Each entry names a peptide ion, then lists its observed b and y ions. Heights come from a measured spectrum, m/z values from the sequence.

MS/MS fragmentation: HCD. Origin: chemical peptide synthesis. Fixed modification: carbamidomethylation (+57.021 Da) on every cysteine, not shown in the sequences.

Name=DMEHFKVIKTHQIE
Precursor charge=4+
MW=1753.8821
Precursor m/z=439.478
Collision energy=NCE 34
m/z;Abund;label
148.0604;1.000;y1
247.0747;0.109;b2
261.1445;0.149;y2
323.1906;0.006;y8(3+)
376.1173;0.015;b3
378.2060;0.016;y6(2+)
389.2031;0.013;y3
394.6734;0.021;b6(2+)
414.9117;0.010;y10(3+)
434.7480;0.028;y7(2+)
444.2076;0.062;b7(2+)
456.2361;0.118;b11(3+)
498.9222;0.180;b12(3+)
500.7497;0.013;b8(2+)
503.6122;0.054;y12(3+)
513.1762;0.087;b4
526.2620;0.016;y4
536.6169;0.029;b13(3+)
547.2924;0.053;y13(3+)
621.8639;0.027;y10(2+)
627.3097;0.031;y5
660.2446;0.048;b5
683.8505;0.089;b11(2+)
747.8798;0.065;b12(2+)
755.4046;0.045;y6
788.3396;0.044;b6
868.4887;0.020;y7
887.4080;0.020;b7
967.5571;0.013;y8
1000.4921;0.011;b8
1095.6521;0.009;y9
//

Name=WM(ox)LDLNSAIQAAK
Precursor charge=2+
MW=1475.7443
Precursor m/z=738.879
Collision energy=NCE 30
m/z;Abund;label
147.1128;0.143;y1
218.1499;0.132;y2
289.1870;0.201;y3
334.1220;0.799;b2
417.2456;0.266;y4
447.2061;0.122;b3
530.3297;0.148;y5
562.2330;0.123;b4
601.3668;0.118;y6
645.8397;0.056;y12(2+)
675.3171;0.038;b5
688.3988;0.287;y7
789.3600;0.022;b6
802.4418;0.568;y8
915.5258;0.376;y9
947.4291;0.033;b8
1030.5527;0.561;y10
1143.6368;1.000;y11
1290.6722;0.112;y12
//

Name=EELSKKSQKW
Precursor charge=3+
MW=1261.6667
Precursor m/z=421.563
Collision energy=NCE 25
m/z;Abund;label
205.0972;0.150;y1
259.0925;0.114;b2
274.6450;0.046;y4(2+)
333.1921;0.050;y2
338.6925;0.078;y5(2+)
358.2029;0.004;b6(2+)
372.1765;0.005;b3
402.7400;0.184;y6(2+)
446.2560;0.946;y7(2+)
461.2507;0.020;y3
465.7482;0.025;b8(2+)
502.7980;1.000;y8(2+)
529.7957;0.668;b9(2+)
548.2827;0.106;y4
567.3193;0.143;y9(2+)
676.3777;0.059;y5
715.3985;0.005;b6
804.4727;0.011;y6
891.5047;0.008;y7
930.4891;0.007;b8
//

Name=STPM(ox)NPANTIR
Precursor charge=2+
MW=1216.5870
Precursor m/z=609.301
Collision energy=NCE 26
m/z;Abund;label
175.1190;0.011;y1
189.0870;0.024;b2
288.2030;0.003;y2
389.2507;0.004;y3
433.1751;0.003;b4
503.2936;0.006;y4
515.2609;1.000;y9(2+)
547.2181;0.004;b5
565.7848;0.015;y10(2+)
574.3307;0.006;y5
671.3835;0.079;y6
785.4265;0.068;y7
932.4619;0.020;y8
1029.5146;0.056;y9
//

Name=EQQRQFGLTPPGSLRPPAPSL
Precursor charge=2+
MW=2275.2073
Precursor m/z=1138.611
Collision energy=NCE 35
m/z;Abund;label
219.1339;0.052;y2
258.1085;0.105;b2
316.1867;0.329;y3
386.1670;0.022;b3
387.2238;0.035;y4
484.2766;0.058;y5
542.2681;0.269;b4
581.3293;1.000;y6
593.3042;0.024;b10(2+)
594.8404;0.044;y12(2+)
670.3267;0.092;b5
817.3951;0.072;b6
848.4499;0.184;b15(2+)
850.5145;0.043;y8
874.4166;0.058;b7
937.5466;0.057;y9
945.5027;0.024;b17(2+)
946.0311;0.055;y18(2+)
981.0212;0.037;b18(2+)
987.5007;0.117;b8
994.5680;0.054;y10
1029.5476;0.029;b19(2+)
1073.0636;0.104;b20(2+)
1074.0896;0.302;y20(2+)
1088.5483;0.340;b9
1091.6207;0.132;y11
1188.6736;0.865;y12
1289.7212;0.175;y13
1402.8053;0.029;y14
1426.7074;0.030;b13
1459.8268;0.154;y15
1539.7914;0.043;b14
1606.8951;0.108;y16
1695.8926;0.025;b15
1734.9537;0.055;y17
//

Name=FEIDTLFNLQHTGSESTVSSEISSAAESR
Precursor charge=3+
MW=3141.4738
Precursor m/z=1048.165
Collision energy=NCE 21
m/z;Abund;label
175.1190;0.097;y1
277.1183;0.268;b2
533.2678;0.105;y5
620.2998;0.429;y6
707.3318;0.674;y7
820.4159;0.352;y8
866.9125;0.114;b15(2+)
910.4285;0.151;b16(2+)
949.4585;0.147;y9
961.4403;0.106;y19(2+)
1010.4866;0.425;b18(2+)
1025.4696;0.111;y20(2+)
1036.4906;0.773;y10
1054.0026;0.135;b19(2+)
1097.5186;0.112;b20(2+)
1123.5226;1.000;y11
1139.0331;0.137;y22(2+)
1162.0399;0.298;b21(2+)
1212.5673;0.331;y23(2+)
1218.5819;0.300;b22(2+)
1262.0979;0.161;b23(2+)
1319.6332;0.137;y25(2+)
1377.1466;0.137;y26(2+)
1433.6887;0.253;y27(2+)
//

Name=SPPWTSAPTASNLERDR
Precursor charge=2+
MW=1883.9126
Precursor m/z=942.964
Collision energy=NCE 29
m/z;Abund;label
175.1190;1.000;y1
185.0921;0.300;b2
282.1448;0.234;b3
446.2470;0.212;y3
569.2719;0.223;b5
656.3038;0.180;b6
658.8313;0.254;y12(2+)
709.3552;0.322;y13(2+)
850.9212;0.834;y15(2+)
899.4476;0.495;y16(2+)
925.4414;0.490;b9
1158.5862;0.264;y10
1316.6553;0.181;y12
1417.7030;0.154;y13
1603.7823;0.160;y14
1700.8351;0.156;y15
1710.8082;0.226;b16
//

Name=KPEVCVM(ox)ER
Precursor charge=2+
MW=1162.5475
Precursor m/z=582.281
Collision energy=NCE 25
m/z;Abund;label
175.1190;0.066;y1
226.1550;0.279;b2
304.1616;0.010;y2
355.1976;0.063;b3
451.1969;0.035;y3
454.2660;0.083;b4
469.7072;0.007;y7(2+)
518.2335;1.000;y8(2+)
614.2966;0.022;b5
710.2960;0.152;y5
713.3651;0.022;b6
809.3644;0.169;y6
860.4005;0.011;b7
938.4070;0.277;y7
989.4431;0.042;b8
1035.4598;0.395;y8
//

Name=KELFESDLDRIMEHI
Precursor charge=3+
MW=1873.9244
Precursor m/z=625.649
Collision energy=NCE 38
m/z;Abund;label
132.1019;0.214;y1
258.1448;0.221;b2
269.1608;1.000;y2
371.2289;0.208;b3
398.2034;0.126;y3
399.7182;0.056;y6(2+)
513.7737;0.116;y8(2+)
518.2973;0.063;b4
529.2439;0.113;y4
614.8032;0.164;y10(2+)
617.3091;0.209;b10(2+)
642.3279;0.060;y5
647.3399;0.042;b5
673.8512;0.113;b11(2+)
679.3245;0.117;y11(2+)
739.3714;0.106;b12(2+)
752.8586;0.338;y12(2+)
798.4291;0.240;y6
803.8927;0.192;b13(2+)
809.4007;0.121;y13(2+)
849.3989;0.080;b7
873.9220;0.066;y14(2+)
913.4560;0.168;y7
1026.5400;0.139;y8
1141.5670;0.117;y9
1228.5990;0.226;y10
1357.6416;0.169;y11
//

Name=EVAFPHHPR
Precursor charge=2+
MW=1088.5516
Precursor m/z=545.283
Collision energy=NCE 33
m/z;Abund;label
175.1190;0.209;y1
229.1183;0.195;b2
272.1717;0.232;y2
273.6484;0.097;y4(2+)
300.1554;0.201;b3
322.1748;0.312;y5(2+)
395.7090;0.092;y6(2+)
409.2306;0.145;y3
431.2275;0.086;y7(2+)
480.7617;0.028;y8(2+)
546.2896;0.105;y4
643.3423;1.000;y5
790.4107;0.189;y6
818.3944;0.041;b7
861.4478;0.311;y7
915.4471;0.053;b8
//